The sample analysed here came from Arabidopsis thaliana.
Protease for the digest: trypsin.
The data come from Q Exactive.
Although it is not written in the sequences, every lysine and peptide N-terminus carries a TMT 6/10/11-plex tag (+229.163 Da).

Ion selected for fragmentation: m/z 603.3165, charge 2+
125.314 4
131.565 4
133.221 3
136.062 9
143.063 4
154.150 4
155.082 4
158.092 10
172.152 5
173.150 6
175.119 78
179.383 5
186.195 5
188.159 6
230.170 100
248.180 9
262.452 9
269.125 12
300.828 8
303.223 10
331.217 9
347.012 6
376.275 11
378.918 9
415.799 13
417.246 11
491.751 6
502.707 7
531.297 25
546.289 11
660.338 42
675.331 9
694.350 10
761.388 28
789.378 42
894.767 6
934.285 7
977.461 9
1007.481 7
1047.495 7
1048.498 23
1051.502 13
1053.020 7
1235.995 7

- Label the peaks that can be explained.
  175.119 y1
417.246 y3
546.289 y4
675.331 y5
331.217 b1
531.297 b3
660.338 b4
789.378 b5
158.092 y1-NH3
303.223 a1
761.388 a5
230.170 tag ion

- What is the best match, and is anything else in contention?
  TAEEELER 98%

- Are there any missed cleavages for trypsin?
  No, none.

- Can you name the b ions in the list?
  b1, b3, b4 and b5.

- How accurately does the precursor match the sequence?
  Computed m/z 603.3142, giving +3.8 ppm error.